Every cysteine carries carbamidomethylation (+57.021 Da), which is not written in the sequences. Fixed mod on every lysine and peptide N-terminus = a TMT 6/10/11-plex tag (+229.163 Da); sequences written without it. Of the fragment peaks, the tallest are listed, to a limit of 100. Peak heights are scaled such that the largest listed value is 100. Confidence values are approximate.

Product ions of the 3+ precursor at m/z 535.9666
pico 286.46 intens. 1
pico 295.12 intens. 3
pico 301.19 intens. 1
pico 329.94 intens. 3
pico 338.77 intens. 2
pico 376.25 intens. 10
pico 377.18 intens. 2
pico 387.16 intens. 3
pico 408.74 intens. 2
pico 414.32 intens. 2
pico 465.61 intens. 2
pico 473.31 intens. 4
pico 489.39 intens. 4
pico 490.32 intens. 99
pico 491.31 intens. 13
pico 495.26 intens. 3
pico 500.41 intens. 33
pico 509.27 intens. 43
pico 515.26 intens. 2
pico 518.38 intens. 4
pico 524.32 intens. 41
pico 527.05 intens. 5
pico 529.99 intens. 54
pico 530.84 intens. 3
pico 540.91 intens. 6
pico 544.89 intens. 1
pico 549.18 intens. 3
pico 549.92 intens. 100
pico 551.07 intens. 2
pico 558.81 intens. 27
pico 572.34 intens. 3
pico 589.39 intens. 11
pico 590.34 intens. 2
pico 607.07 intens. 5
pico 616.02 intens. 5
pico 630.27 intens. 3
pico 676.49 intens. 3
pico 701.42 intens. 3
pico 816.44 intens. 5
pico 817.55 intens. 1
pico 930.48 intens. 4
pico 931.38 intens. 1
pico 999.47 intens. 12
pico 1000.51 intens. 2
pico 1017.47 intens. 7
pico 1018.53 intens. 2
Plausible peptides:
  ALTDADNSVNK	0.99
Modified residues: only the fixed ones | Chemical formula: C62[13C]8H118N16[15N]2O24 | Calculated monoisotopic mass: 1604.8775 Da | Error: +0.3 ppm | Intensity explained: 83% | Bond coverage: 9 of 10 | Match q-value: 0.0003 | Source protein: Laminin subunit alpha-3 (LAMA3, Q16787) | Protein's organism: Homo sapiens
Labelled peaks: y3^2 (295.12), b1 (301.19), y1 (376.25), y1 M+1 (377.18), b6^2 (408.74), b2 (414.32), y2-NH3 (473.31), y2 (490.32), y2 M+1 (491.31), b8-H2O^2 (500.41), b8^2 (509.27), precursor-H2O^3 (529.99), b9-H2O^2 (549.92), b9^2 (558.81), y3-NH3 (572.34), y3 (589.39), y3 M+1 (590.34), b10^2 (616.02), b4 (630.27), y4 (676.49), b5 (701.42), b6 (816.44), b6 M+1 (817.55), b7 (930.48), b7 M+1 (931.38), b8-H2O (999.47), b8 (1017.47), b8 M+1 (1018.53)

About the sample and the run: The sample was taken from Homo sapiens. Experimental condition: fraction: 18. Proteolytic enzyme: trypsin. For these measurements the instrument was Orbitrap Fusion Lumos and fragmentation was done by CID. The fragment scans are low resolution (about ±0.5 m/z).